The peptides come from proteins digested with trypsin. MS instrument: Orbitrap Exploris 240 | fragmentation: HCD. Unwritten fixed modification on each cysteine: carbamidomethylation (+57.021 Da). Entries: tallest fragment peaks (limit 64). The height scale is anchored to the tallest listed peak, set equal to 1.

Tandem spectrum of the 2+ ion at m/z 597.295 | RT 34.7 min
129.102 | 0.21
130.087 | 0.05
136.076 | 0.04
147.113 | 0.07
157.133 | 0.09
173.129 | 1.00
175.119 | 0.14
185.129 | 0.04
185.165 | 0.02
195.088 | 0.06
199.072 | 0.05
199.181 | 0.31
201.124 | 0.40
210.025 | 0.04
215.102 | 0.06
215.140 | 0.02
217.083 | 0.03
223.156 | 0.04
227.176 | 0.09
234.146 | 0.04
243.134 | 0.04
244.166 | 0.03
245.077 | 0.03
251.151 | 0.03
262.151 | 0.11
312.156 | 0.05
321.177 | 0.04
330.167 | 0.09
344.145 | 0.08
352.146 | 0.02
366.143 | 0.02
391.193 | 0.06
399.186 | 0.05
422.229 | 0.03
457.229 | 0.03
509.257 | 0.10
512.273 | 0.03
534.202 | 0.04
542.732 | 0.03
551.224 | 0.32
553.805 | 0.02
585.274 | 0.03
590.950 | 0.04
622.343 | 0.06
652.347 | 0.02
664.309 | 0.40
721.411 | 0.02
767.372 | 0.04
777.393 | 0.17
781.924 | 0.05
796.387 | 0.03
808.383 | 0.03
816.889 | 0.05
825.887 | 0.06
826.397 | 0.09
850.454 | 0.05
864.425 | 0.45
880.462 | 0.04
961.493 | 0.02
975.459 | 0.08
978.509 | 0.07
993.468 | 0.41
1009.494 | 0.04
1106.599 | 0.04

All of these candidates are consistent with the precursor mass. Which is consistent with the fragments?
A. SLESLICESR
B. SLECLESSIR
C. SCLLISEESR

Answer: A (SLESLICESR). Looking at matched b and y ions, we get 10 for A, 5 for B and 3 for C.

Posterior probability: 0.99
Marked peaks: a(2) = 173.129, y(1) = 175.119, int(ES-H2O) = 199.072, int(LI-CO) = 199.181, b(2) = 201.124, int(LE-CO) = 215.140, int(ES) = 217.083, int(LI) = 227.176, int(LE) = 243.134, y(2) = 262.151, b(3)-H2O = 312.156, b(3) = 330.167, y(3) = 391.193, b(4)-H2O = 399.186, b(5)-H2O = 512.273, y(4)-NH3 = 534.202, y(4) = 551.224, y(5) = 664.309, y(6) = 777.393, y(7) = 864.425, y(8)-H2O = 975.459, y(8) = 993.468